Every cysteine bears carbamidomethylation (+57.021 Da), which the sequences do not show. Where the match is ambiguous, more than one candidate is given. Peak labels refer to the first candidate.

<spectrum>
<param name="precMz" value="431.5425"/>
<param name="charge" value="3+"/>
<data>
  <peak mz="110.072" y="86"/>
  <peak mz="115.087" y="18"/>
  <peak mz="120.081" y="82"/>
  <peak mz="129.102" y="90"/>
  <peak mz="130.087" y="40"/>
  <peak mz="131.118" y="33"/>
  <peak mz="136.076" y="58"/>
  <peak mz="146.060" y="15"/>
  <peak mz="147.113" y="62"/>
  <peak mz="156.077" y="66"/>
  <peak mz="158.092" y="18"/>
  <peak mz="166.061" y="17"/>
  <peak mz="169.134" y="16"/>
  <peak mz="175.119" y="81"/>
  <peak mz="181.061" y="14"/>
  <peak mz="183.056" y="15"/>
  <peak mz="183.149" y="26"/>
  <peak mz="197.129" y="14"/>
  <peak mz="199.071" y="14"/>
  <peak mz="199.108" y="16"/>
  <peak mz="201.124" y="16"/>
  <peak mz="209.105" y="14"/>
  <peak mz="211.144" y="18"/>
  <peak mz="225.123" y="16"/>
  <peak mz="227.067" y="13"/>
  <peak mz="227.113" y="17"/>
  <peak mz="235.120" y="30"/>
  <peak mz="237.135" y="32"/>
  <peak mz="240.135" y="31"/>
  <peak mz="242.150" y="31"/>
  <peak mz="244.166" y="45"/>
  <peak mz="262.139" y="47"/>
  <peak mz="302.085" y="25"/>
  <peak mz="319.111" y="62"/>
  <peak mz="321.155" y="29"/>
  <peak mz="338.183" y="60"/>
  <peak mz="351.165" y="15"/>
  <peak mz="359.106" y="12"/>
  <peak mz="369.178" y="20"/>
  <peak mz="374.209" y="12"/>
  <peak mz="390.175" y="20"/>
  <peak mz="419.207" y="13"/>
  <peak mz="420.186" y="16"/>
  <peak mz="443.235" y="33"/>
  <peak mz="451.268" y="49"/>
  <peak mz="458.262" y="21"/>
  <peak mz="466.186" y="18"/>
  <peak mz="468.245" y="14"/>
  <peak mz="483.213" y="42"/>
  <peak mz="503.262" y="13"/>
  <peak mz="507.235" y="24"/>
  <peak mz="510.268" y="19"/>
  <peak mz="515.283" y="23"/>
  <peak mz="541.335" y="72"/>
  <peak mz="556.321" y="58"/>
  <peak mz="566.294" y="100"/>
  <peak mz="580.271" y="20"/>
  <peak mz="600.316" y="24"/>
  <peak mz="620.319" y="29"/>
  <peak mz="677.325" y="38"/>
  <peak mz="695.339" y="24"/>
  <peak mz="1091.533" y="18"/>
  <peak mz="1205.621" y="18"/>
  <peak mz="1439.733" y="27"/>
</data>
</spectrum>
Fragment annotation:
136.076	imm. Y
158.092	y1-NH3
175.119	y1
240.135	b2-H2O
321.155	y2-NH3
338.183	y2
369.178	b3-H2O
451.268	y3
566.294	y4
580.271	b5-H2O
677.325	y5-H2O
695.339	y5
Candidate: EKENPEDIYR, probability 99%
Mods: none
Calculated mass: 1291.6044 Da
Bonds covered: 5 of 9
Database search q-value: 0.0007
Protein match: MICOS complex subunit MIC10 (LOC118266924, A0A9R0D132)
Organism: Spodoptera frugiperda

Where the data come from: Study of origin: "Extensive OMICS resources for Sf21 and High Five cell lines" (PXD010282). Species in the dataset: Spodoptera frugiperda and Trichoplusia ni. The sample: strain: Sf21; material: cells; extract: tryptic peptides, high pH reversed-phase prefractionated; method: MaxQuant Andromeda peak list, HCD FTMS. The digest was prepared with trypsin. Multiply charged fragments may be listed at their singly charged m/z, since the data were charge-deconvoluted.